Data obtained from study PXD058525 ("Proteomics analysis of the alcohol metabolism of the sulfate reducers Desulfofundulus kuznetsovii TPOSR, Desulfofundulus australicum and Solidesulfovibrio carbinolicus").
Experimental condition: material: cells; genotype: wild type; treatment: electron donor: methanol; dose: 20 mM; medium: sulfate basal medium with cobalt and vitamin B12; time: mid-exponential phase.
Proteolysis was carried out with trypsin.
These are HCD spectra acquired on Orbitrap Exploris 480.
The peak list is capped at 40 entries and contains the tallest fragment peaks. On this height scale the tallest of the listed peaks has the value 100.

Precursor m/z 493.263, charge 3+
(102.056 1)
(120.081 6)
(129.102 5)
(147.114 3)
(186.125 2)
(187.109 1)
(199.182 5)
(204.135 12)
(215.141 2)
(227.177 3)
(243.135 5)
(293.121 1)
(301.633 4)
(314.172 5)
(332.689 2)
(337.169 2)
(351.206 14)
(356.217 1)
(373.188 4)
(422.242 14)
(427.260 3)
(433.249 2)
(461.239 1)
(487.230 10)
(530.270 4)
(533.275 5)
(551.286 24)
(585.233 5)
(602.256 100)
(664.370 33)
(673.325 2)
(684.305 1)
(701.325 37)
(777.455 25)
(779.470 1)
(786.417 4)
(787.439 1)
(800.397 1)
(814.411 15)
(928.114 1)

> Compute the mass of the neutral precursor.
1476.767 Da, where the mass equals 3 times (m/z − 1.00728).

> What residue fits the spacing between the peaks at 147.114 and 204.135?
The distance between the peaks is 57.021, which fits the residue mass of glycine (G), 57.021.

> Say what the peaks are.
Imm-E	102.056
Imm-F	120.081
y1-H2O	129.102
y1	147.114
y2-H2O	186.125
y2-NH3	187.109
int LL-CO	199.182
y2	204.135
int LE-CO	215.141
int LL	227.177
int LE	243.135
b5-NH3²⁺	293.121
b5²⁺	301.633
int LEA	314.172
y6²⁺	332.689
y3	351.206
b3	373.188
y4	422.242
int LLEA	427.260
int LEAF	461.239
b4	487.230
y5-H2O	533.275
y5	551.286
b5-NH3	585.233
b5	602.256
y6	664.370
b6-NH3	684.305
b6	701.325
y7	777.455
a7	786.417
b7	814.411

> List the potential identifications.
  RSENDVLLEAFGK: 0.99

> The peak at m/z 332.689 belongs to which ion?
For m/z 332.689, the assignment is y6²⁺: the last 6 residues (LEAFGK), charge 2+.